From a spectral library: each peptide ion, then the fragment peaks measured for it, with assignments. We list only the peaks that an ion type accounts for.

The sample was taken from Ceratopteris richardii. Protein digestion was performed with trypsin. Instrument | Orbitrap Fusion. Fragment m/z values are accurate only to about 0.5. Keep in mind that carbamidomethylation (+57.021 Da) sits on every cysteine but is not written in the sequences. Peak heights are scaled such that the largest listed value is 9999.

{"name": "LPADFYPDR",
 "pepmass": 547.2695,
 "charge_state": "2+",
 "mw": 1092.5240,
 "productMz": [211.00, 387.22, 397.17, 490.69, 697.16, 812.16, 813.24, 883.15],
 "int": [546, 794, 1219, 9999, 997, 1663, 487, 1316],
 "ann": ["b2", "y3", "b4", "y8++", "y5", "y6", "y6 isotope", "y7"]}
Reliability: 0.99